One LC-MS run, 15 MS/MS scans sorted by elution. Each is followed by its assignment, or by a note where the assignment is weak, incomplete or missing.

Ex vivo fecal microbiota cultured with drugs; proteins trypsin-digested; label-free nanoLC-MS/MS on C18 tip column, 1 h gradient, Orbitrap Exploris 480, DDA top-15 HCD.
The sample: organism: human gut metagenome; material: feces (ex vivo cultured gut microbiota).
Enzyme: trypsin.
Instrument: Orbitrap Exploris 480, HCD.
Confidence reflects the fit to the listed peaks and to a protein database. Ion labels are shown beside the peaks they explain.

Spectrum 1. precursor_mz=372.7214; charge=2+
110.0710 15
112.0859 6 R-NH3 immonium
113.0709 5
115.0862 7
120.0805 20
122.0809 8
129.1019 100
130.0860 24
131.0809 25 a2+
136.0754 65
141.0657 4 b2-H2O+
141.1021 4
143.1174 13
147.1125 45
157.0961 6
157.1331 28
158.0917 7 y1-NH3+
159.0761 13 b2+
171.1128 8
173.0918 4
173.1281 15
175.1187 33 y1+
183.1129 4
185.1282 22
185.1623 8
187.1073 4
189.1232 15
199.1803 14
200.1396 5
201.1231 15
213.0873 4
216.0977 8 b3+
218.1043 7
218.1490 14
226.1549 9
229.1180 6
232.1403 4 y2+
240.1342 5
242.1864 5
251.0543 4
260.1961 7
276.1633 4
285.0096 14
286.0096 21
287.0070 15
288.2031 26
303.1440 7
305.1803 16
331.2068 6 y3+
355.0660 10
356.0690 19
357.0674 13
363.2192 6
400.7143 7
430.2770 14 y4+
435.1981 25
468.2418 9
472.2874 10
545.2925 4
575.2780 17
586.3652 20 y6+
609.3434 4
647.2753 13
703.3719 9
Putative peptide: SAGVVVGR
Est. probability: 65%
Runners-up: SAGVLAAR, probability 15%; SAGLQLR, probability 5%

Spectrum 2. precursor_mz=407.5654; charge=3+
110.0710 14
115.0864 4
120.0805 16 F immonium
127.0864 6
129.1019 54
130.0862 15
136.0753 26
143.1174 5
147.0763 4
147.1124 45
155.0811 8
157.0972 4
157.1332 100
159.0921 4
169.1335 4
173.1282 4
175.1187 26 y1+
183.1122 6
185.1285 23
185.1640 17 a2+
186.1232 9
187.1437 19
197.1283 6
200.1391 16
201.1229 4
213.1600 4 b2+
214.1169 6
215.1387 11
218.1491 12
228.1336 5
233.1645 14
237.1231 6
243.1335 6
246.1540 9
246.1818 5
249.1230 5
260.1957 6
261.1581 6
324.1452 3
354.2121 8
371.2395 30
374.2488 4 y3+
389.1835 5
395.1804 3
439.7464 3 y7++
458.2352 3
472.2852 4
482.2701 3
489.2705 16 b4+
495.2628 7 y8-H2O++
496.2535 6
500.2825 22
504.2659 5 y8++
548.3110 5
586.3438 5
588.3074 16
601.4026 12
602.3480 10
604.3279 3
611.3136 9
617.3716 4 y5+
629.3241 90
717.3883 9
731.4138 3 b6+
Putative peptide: VIEFNKDAKR via the M+1 peak
Est. probability: 90%
Order not fixed by the main ion series: V1-I2, A8-K9

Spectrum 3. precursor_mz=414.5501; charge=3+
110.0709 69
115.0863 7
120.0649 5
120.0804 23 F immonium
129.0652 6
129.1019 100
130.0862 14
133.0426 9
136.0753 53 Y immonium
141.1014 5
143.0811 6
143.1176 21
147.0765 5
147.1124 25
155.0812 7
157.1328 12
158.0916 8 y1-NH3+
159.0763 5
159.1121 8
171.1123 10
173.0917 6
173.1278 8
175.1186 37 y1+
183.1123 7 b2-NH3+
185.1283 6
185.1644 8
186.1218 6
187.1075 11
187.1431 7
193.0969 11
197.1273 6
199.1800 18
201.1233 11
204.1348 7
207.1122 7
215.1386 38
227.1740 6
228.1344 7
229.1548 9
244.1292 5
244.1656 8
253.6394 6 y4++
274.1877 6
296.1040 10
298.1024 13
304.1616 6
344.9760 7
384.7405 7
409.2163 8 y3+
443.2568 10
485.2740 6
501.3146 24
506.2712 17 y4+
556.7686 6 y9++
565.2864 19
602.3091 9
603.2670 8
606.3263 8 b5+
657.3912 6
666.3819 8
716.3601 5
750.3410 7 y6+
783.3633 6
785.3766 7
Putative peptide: KAYKDEPSFR via the M+1 peak
Est. probability: 99%
Order not fixed by the main ion series: A2-K4, S8-F9

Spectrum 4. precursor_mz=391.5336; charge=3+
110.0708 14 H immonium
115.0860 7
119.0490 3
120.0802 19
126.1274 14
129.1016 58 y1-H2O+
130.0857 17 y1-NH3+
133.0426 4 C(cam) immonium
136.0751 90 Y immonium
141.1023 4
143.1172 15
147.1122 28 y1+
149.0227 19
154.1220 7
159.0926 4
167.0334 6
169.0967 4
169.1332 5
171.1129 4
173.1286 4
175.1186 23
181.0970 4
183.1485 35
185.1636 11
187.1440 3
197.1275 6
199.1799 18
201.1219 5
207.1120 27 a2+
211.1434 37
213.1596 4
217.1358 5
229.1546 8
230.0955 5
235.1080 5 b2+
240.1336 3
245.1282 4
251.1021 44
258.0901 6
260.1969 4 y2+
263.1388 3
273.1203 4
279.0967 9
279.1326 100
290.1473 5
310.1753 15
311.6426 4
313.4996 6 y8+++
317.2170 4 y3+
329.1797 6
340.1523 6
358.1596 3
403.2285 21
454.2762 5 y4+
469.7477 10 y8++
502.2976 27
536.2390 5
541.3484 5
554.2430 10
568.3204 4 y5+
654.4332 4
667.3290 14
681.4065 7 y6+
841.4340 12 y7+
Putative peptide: YAPC[Carbamidomethyl]INHGLK
Est. probability: 50%
Runners-up: YAPC[Carbamidomethyl]INHGIK, probability 50%

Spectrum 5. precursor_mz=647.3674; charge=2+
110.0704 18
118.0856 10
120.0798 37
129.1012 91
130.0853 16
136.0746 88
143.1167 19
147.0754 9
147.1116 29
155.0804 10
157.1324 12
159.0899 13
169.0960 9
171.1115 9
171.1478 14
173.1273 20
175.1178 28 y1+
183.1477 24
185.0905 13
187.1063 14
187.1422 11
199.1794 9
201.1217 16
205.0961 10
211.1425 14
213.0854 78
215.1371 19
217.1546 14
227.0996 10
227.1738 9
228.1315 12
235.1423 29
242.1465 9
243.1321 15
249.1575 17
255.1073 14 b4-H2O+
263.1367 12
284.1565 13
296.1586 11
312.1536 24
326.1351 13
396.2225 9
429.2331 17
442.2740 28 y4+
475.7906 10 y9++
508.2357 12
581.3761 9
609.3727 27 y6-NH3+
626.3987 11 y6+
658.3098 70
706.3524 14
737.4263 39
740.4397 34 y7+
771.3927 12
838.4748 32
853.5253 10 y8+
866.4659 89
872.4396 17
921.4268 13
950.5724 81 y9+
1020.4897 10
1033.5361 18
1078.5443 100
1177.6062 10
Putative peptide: GGGTAPINAIPAVR
Est. probability: 90%
Mass error: +0.1 ppm
Order not fixed by the main ion series: G1-A5, A9-I10, P11-V13

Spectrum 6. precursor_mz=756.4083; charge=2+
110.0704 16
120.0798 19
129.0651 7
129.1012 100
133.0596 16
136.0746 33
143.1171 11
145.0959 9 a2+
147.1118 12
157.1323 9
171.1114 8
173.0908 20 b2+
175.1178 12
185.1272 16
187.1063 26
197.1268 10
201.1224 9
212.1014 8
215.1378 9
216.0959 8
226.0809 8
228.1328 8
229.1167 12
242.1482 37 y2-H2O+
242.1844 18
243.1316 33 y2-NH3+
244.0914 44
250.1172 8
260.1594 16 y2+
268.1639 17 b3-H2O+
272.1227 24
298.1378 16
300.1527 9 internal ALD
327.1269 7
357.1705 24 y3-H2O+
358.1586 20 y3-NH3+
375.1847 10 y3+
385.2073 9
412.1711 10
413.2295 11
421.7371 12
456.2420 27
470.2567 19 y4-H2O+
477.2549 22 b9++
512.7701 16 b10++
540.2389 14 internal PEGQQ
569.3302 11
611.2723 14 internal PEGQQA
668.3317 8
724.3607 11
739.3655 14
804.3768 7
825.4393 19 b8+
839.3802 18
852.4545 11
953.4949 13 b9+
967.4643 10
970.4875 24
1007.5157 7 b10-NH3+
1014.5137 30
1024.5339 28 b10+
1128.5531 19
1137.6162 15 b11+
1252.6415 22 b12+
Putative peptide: ATLKPEGQQALDQL
Est. probability: 90%
Mass error: +1.9 ppm
Order not fixed by the main ion series: A1-T2, L3-Q8, Q13-L14

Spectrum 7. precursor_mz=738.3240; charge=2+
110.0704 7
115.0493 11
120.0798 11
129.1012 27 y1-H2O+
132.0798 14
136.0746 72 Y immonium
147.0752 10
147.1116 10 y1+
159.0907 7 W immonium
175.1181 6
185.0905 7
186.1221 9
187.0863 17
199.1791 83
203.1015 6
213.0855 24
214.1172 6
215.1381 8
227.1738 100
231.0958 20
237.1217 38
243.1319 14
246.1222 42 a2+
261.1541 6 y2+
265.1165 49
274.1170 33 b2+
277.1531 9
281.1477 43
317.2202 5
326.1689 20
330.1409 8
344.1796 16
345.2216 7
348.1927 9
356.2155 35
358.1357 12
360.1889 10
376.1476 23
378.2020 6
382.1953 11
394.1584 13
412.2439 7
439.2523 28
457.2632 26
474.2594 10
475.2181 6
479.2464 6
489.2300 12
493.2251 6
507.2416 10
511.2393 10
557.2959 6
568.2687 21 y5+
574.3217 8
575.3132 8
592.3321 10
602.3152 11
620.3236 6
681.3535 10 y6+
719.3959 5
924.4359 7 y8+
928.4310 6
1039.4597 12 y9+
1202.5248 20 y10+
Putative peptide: SWYDNEIGYSNK
Est. probability: 98%
Mass error: -2.0 ppm
Order not fixed by the main ion series: S1-W2, N5-E6, G8-S10

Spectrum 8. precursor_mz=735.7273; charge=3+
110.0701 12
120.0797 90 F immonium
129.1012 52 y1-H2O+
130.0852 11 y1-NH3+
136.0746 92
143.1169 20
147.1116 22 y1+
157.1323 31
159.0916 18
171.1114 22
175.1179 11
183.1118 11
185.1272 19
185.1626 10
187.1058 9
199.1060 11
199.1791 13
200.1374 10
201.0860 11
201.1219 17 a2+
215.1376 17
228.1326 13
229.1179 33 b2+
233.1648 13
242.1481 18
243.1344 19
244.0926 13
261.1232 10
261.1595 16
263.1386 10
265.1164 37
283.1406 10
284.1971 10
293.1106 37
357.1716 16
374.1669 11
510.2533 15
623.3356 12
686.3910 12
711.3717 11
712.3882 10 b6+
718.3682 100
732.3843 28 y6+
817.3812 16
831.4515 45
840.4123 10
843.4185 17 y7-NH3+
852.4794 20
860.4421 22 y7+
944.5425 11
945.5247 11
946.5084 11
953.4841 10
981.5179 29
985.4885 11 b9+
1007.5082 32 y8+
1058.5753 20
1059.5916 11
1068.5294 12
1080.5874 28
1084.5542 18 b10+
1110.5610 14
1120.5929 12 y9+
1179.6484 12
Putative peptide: IDKLNQADSVIFQTENQLK via the M+1 peak
Est. probability: 99%
Order not fixed by the main ion series: I1-D2, K3-Q6, A7-S9, T14-L18

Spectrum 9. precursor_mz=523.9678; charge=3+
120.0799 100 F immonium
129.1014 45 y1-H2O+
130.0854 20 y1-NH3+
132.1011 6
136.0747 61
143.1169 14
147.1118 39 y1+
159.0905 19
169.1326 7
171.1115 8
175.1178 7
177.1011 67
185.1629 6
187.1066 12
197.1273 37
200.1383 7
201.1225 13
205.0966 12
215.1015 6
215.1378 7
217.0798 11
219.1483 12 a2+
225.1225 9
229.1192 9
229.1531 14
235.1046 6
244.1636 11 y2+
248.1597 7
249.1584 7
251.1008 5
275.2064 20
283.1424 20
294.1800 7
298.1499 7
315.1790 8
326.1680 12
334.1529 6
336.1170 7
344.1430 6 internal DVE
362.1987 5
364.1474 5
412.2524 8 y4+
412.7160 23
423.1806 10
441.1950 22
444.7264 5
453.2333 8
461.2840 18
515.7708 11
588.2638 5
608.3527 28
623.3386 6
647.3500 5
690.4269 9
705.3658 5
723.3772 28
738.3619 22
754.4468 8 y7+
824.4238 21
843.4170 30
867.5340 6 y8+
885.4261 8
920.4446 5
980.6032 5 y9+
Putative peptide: VFDVELLDVKPAPK
Est. probability: 85%
Mass error: +0.1 ppm
Order not fixed by the main ion series: V1-E5, D8-K10, P11-A12

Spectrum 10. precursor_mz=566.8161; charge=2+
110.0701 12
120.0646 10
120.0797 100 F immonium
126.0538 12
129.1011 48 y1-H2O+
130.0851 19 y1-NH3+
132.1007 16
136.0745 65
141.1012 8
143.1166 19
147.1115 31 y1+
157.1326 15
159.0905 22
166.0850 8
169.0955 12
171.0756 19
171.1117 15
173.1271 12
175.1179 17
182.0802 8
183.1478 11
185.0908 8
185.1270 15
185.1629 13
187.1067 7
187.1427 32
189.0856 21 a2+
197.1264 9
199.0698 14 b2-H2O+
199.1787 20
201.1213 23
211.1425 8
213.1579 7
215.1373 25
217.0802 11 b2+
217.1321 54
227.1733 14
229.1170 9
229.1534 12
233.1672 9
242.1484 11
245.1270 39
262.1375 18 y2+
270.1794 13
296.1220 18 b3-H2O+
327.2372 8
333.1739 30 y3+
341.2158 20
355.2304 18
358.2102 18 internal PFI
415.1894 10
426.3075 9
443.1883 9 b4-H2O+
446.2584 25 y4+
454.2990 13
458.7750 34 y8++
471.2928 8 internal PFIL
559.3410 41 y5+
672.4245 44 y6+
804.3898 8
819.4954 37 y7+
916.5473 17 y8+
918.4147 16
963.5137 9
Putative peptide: ESPFILLADK
Est. probability: 99%
Mass error: +0.1 ppm
Order not fixed by the main ion series: E1-S2

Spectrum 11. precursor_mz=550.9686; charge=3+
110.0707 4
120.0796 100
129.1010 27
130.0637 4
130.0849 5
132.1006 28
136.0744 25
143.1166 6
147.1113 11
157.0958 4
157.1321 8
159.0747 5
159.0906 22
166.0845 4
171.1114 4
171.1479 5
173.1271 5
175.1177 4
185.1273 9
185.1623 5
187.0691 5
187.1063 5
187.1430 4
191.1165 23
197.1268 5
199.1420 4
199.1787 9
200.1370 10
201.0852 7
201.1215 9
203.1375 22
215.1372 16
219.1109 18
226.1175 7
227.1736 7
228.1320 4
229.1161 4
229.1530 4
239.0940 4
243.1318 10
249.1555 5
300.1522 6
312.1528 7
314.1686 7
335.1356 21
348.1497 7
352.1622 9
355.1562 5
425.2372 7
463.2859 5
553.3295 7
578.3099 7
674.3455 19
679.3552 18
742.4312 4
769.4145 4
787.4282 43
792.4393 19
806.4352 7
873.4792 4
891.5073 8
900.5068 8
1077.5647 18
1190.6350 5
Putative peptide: unassigned

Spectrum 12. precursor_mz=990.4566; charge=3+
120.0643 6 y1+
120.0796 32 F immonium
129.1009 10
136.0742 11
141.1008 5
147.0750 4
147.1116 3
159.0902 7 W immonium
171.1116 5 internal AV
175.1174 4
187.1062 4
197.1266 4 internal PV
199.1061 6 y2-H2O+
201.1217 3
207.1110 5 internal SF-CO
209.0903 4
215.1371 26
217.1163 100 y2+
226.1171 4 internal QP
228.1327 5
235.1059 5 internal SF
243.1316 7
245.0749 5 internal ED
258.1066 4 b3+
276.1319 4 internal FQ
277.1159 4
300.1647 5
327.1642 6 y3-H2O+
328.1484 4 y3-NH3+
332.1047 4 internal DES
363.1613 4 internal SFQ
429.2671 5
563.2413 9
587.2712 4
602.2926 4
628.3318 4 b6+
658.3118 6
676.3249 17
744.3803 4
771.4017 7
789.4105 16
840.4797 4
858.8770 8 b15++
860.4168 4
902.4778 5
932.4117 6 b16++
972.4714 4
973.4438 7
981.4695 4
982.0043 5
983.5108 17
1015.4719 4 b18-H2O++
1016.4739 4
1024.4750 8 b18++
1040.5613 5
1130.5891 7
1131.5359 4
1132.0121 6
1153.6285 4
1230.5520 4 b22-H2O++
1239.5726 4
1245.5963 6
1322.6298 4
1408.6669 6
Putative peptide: AADNKKPVNSWTC[Carbamidomethyl]EDFLAVDESFQPT
Est. probability: 90%
Mass error: -2.3 ppm
Order not fixed by the main ion series: A1-D3, N4-K6, P7-D15, L17-A18, V19-Q24

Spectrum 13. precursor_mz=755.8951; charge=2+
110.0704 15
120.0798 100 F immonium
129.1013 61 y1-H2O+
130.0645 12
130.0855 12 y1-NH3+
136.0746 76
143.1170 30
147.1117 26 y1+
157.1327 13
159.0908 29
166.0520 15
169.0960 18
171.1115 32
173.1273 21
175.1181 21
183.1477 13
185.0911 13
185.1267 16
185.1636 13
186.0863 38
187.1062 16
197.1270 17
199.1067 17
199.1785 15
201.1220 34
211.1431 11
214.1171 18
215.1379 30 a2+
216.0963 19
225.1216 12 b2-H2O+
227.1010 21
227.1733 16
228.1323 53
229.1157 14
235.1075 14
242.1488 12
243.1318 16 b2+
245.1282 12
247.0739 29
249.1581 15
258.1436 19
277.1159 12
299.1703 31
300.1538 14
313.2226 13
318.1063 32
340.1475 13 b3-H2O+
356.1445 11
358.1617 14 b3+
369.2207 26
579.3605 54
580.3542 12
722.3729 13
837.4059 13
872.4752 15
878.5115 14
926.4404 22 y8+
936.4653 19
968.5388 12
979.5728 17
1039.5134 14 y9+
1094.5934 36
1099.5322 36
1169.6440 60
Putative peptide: ELDLLTSDELFSK via the M+1 peak
Est. probability: 65%

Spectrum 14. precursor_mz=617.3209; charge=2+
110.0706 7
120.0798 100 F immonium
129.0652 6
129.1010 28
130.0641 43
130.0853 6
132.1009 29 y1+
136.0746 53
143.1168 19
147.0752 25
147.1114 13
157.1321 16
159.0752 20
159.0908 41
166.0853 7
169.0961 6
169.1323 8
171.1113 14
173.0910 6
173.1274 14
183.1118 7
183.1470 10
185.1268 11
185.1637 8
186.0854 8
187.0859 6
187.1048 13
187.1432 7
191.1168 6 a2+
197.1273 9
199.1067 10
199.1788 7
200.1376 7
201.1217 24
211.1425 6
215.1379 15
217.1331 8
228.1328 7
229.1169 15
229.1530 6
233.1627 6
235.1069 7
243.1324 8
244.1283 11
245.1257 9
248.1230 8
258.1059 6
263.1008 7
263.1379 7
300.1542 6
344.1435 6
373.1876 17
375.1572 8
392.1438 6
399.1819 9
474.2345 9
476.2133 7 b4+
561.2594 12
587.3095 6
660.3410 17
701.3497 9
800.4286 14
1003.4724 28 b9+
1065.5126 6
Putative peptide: AFQELN[Deamidated]AIDVL
Est. probability: 40%

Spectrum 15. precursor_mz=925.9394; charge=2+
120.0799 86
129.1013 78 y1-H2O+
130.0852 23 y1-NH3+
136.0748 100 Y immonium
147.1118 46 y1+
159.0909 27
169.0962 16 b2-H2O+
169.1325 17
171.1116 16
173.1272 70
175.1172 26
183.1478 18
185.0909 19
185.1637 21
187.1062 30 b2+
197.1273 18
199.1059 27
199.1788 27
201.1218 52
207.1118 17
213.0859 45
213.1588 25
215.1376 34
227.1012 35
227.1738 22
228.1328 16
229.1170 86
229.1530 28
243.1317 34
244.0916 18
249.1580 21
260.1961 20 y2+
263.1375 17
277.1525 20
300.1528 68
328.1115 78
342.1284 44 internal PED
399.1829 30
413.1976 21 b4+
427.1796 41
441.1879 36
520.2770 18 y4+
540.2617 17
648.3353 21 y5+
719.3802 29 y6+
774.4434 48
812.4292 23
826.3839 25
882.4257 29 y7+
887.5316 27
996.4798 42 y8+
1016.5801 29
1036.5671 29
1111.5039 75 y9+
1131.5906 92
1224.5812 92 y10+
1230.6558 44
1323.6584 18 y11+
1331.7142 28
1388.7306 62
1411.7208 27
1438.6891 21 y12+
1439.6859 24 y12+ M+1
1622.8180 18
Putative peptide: SVPEDVLDNYAQEMLK
Est. probability: 99%
Mass error: -6.8 ppm
Order not fixed by the main ion series: S1-V2, P3-E4, E13-M14